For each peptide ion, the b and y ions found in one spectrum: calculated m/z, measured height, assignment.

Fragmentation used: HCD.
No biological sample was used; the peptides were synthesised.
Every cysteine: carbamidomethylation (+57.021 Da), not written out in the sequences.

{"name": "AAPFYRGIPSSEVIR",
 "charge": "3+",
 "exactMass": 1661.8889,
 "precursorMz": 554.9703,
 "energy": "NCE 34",
 "productMz": [143.081, 175.119, 194.139, 240.134, 258.661, 288.203, 302.177, 345.693, 387.271, 394.219, 438.740, 487.266, 516.314, 557.322, 603.346, 638.854, 690.378, 712.388, 760.915, 763.389, 787.431, 796.433, 876.473, 957.536],
 "ab": [23, 21, 1, 1, 1, 7, 1, 1, 21, 76, 1, 1, 12, 3, 27, 41, 34, 71, 100, 2, 42, 2, 4, 3],
 "ion": ["b2", "y1", "y3(2+)", "b3", "y4(2+)", "y2", "y5(2+)", "y6(2+)", "y3", "y7(2+)", "b8(2+)", "b9(2+)", "y4", "y10(2+)", "y5", "y11(2+)", "y6", "y12(2+)", "y13(2+)", "b7", "y7", "y14(2+)", "b8", "y9"]}

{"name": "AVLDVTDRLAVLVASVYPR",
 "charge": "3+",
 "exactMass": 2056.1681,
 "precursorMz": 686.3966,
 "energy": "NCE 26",
 "productMz": [171.113, 175.119, 272.172, 284.197, 399.224, 435.235, 527.798, 534.303, 577.332, 599.340, 621.336, 633.874, 672.411, 683.409, 692.373, 718.927, 729.925, 780.449, 791.441, 829.983, 887.497, 904.525, 944.039, 1054.589, 1153.658, 1266.742],
 "ab": [22, 13, 9, 12, 7, 18, 17, 11, 24, 5, 37, 30, 6, 15, 51, 8, 9, 53, 30, 31, 63, 15, 100, 18, 24, 13],
 "ion": ["b2", "y1", "y2", "b3", "b4", "y3", "b10(2+)", "y4", "b11(2+)", "b6", "y5", "b12(2+)", "y12(2+)", "b13(2+)", "y6", "b14(2+)", "y13(2+)", "y14(2+)", "y7", "y15(2+)", "y16(2+)", "y8", "y17(2+)", "b10", "b11", "b12"]}

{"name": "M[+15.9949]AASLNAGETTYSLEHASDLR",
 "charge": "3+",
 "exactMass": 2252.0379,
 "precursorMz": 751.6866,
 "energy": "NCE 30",
 "productMz": [175.119, 219.080, 288.203, 290.117, 377.149, 490.262, 561.299, 646.318, 696.841, 698.358, 761.363, 789.873, 825.392, 827.401, 882.399, 882.413, 938.955, 982.471, 1027.517, 1190.580, 1291.628, 1392.675],
 "ab": [20, 91, 100, 51, 15, 15, 25, 15, 23, 43, 15, 37, 27, 35, 62, 62, 13, 25, 38, 25, 17, 14],
 "ion": ["y1", "b2", "y2", "b3", "b4", "y4", "y5", "y11(2+)", "y12(2+)", "y6", "y13(2+)", "y14(2+)", "y15(2+)", "y7", "b17(2+)", "y16(2+)", "y17(2+)", "y18(2+)", "y9", "y10", "y11", "y12"]}

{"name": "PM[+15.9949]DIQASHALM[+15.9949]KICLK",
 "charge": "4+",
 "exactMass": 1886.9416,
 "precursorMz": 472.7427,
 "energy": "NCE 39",
 "productMz": [147.113, 245.095, 260.197, 267.159, 331.207, 360.122, 377.212, 404.725, 420.228, 448.700, 461.267, 473.206, 484.219, 496.785, 533.312, 540.761, 565.315, 601.265, 608.831, 644.349, 661.407, 672.302, 678.326, 708.379, 759.334, 808.442, 921.526, 992.563],
 "ab": [82, 49, 42, 7, 3, 93, 7, 7, 100, 31, 5, 50, 35, 6, 91, 11, 16, 22, 10, 13, 33, 7, 5, 8, 6, 12, 9, 9],
 "ion": ["y1", "b2", "y2", "y4(2+)", "y5(2+)", "b3", "y9(3+)", "y6(2+)", "y3", "b8(2+)", "y7(2+)", "b4", "b9(2+)", "y8(2+)", "y4", "b10(2+)", "y9(2+)", "b5", "y10(2+)", "y11(2+)", "y5", "b6", "b12(2+)", "y12(2+)", "b7", "y6", "y7", "y8"]}

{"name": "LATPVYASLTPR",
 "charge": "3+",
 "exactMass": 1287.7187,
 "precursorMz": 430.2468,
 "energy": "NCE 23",
 "productMz": [175.119, 185.128, 272.172, 286.176, 373.219, 482.297, 486.303, 502.282, 573.336, 644.373, 645.361, 807.436],
 "ab": [24, 94, 52, 59, 47, 70, 28, 14, 100, 48, 67, 22],
 "ion": ["y1", "b2", "y2", "b3", "y3", "b5", "y4", "y9(2+)", "y5", "y6", "b6", "y7"]}

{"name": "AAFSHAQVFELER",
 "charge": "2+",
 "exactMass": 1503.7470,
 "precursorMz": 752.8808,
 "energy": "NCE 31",
 "productMz": [143.081, 175.119, 290.150, 304.162, 377.182, 417.246, 514.241, 544.762, 546.288, 564.793, 585.278, 608.309, 681.844, 693.357, 713.337, 717.362, 792.425, 812.405, 920.484, 959.473, 991.521, 1088.516, 1128.580, 1201.600, 1215.612, 1330.643, 1362.680],
 "ab": [5, 18, 8, 4, 4, 12, 15, 1, 8, 49, 16, 27, 24, 28, 12, 11, 27, 9, 56, 3, 100, 6, 31, 2, 23, 2, 5],
 "ion": ["b2", "y1", "b3", "y2", "b4", "y3", "b5", "b10(2+)", "y4", "y9(2+)", "b6", "y10(2+)", "y11(2+)", "y5", "b7", "y12(2+)", "y6", "b8", "y7", "b9", "y8", "b10", "y9", "b11", "y10", "b12", "y11"]}

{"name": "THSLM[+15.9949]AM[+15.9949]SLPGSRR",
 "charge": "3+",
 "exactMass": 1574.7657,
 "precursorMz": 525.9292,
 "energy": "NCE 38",
 "productMz": [175.119, 239.114, 286.667, 293.636, 326.146, 343.209, 386.725, 439.230, 460.243, 475.274, 495.761, 572.326, 586.265, 625.821, 657.302, 669.337, 772.442],
 "ab": [33, 100, 27, 2, 10, 11, 2, 6, 6, 6, 3, 43, 6, 3, 8, 12, 3],
 "ion": ["y1", "b2", "y5(2+)", "b5(2+)", "b3", "y6(2+)", "y7(2+)", "b4", "y8(2+)", "y4", "y9(2+)", "y5", "b5", "y11(2+)", "b6", "y12(2+)", "y7"]}

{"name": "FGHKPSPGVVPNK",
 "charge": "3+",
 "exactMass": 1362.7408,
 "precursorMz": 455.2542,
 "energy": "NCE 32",
 "productMz": [131.081, 147.113, 342.156, 355.713, 358.208, 404.709, 454.243, 457.277, 503.777, 613.367, 710.420],
 "ab": [21, 92, 29, 27, 100, 27, 45, 27, 20, 24, 21],
 "ion": ["y2(2+)", "y1", "b3", "y7(2+)", "y3", "b8(2+)", "b9(2+)", "y4", "b10(2+)", "y6", "y7"]}